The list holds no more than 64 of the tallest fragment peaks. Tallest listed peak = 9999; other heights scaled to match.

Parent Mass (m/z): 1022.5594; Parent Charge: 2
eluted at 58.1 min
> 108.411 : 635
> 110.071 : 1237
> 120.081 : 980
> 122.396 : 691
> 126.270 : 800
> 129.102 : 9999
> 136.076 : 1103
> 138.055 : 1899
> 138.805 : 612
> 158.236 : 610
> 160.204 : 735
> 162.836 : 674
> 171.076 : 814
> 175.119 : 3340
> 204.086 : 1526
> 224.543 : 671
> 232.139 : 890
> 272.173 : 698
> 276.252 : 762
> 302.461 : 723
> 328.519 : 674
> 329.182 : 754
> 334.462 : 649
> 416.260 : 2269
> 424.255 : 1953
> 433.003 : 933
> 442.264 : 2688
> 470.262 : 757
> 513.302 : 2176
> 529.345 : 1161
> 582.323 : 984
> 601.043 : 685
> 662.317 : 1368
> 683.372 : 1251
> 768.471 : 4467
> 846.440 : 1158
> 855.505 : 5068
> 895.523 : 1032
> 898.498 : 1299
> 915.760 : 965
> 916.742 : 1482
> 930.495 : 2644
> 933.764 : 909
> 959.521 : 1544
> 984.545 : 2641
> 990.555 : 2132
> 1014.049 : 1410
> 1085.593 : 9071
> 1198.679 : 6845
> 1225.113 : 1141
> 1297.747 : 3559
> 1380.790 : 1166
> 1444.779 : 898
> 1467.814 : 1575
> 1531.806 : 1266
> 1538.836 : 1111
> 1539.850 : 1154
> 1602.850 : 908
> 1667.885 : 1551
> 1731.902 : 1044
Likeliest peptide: ALKEASM(+15.99)VITESPAALQLR - 0.99
Formula: C88H154N24O29S | Explained intensity: 64% | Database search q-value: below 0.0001 | From protein: Stomatin (STOM, P27105) | Measured neutral mass: 2043.104 Da | Residues whose order the peaks leave open: A1-L2, P13-A15, Q17-L18
Peak annotations: 175.119 [y(1)]; 416.260 [y(3)]; 529.345 [y(4)]; 768.471 [y(7)]; 855.505 [y(8)]; 984.545 [y(9)]; 1085.593 [y(10)]; 1198.679 [y(11)]; 1297.747 [y(12)]; 1444.779 [y(13)]; 1531.806 [y(14)]; 1602.850 [y(15)]; 1731.902 [y(16)]; 930.495 [y(17)++]; 442.264 [b(4)]; 513.302 [b(5)]; 846.440 [b(8)]; 959.521 [b(9)]; 1380.790 [y(13)-CH4SO]; 1467.814 [y(14)-CH4SO]; 1667.885 [y(16)-CH4SO]; 898.498 [y(17)-CH4SO++]; 424.255 [b(4)-H2O]; 582.323 [b(6)-H2O]; 683.372 [b(7)-CH4SO]; 895.523 [b(9)-CH4SO]; 990.555 [p-CH4SO++]; 1014.049 [p-NH3++]; 329.182 [internal-KEA]

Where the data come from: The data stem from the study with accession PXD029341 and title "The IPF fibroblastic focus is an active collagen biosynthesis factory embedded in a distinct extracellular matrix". The sample comes from Homo sapiens. The proteins underwent trypsin digestion. How were the spectra acquired? On Q Exactive HF, using HCD.